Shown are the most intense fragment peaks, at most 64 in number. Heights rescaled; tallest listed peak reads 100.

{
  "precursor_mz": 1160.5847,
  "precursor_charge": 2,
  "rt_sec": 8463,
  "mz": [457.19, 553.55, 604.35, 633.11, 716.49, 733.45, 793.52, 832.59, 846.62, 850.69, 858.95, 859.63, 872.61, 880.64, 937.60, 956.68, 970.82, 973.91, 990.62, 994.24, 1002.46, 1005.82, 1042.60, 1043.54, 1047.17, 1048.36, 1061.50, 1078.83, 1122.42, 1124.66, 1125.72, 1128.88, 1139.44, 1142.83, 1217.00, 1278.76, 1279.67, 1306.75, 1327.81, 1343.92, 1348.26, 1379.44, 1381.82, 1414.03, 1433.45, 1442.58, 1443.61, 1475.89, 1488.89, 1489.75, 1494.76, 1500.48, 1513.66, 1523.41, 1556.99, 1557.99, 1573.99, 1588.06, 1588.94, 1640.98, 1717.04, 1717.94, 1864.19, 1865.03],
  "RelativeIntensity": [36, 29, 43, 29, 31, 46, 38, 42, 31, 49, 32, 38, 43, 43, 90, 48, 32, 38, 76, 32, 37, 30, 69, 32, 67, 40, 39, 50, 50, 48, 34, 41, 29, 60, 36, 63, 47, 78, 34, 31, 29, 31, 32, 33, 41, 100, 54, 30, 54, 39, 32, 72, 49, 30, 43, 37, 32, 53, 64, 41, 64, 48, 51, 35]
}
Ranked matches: {"LGFENGEVFREPLVEFFYK": "high"}
Elemental formula: C112H158N24O30
Monoisotopic mass: 2319.1576 Da
Error: -1.2 ppm
Matched intensity: 37%
Bonds covered: 11 of 18
Organism: Staphylococcus aureus
Precursor neutral mass: 2319.155 Da
Order not shown by the fragments: L1-F3, G6-E7, R10-E11, P12-L13, F17-K19
Ions assigned: 457.19 = y3; 604.35 = y4; 733.45 = y5; 832.59 = y6; 846.62 = b8; 880.64 = y14++; 937.60 = y15++; 1002.46 = y16++; 1042.60 = y8; 1043.54 = y8 M+1; 1278.76 = b11; 1279.67 = b11 M+1; 1327.81 = y10; 1488.89 = b13; 1489.75 = b13 M+1; 1573.99 = y12; 1588.06 = b14; 1588.94 = b14 M+1; 1717.04 = b15; 1717.94 = b15 M+1; 1864.19 = b16; 1865.03 = b16 M+1

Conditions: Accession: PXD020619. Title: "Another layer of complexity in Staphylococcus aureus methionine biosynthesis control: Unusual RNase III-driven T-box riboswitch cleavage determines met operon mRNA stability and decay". Source organism: Staphylococcus aureus subsp. aureus str. Newman. Proteins were digested with trypsin. Fragmentation technique: CID. The fragment scans are low resolution (about ±0.5 m/z).